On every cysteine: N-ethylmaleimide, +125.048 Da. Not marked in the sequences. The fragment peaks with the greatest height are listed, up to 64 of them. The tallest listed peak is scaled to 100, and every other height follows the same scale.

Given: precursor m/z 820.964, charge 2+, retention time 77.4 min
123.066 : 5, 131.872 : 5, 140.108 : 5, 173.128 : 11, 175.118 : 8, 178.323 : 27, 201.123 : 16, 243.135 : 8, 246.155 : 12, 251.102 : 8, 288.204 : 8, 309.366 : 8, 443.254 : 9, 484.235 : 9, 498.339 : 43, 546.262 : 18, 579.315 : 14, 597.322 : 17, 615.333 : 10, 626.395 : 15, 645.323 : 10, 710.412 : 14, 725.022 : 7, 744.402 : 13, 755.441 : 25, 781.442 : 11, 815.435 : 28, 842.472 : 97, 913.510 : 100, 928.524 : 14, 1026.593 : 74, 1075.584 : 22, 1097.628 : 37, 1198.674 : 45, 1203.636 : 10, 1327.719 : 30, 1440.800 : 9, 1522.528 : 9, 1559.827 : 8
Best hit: SIIETALASEQPILR (confidence 99%)
Elemental formula: C72H125N19O24; Theoretical neutral mass: 1639.9145 Da; Matched intensity: 72%; Bonds covered: 12 of 14; Precursor neutral mass: 1639.913 Da
Assignments:
175.118: y1
288.204: y2
498.339: y4
626.395: y5
755.441: y6
842.472: y7
913.510: y8
1026.593: y9
1097.628: y10
1198.674: y11
1327.719: y12
1440.800: y13
201.123: b2
443.254: b4
615.333: b6
597.322: b6-H2O
710.412: b7-H2O
781.442: b8-H2O
173.128: a2
243.135: int(IE)

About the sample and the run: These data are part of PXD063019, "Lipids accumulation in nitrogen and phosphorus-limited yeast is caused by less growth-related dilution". The study's record names Yarrowia lipolytica and Rhodotorula toruloides. The proteins underwent trypsin digestion. For these spectra the fragmentation method was HCD.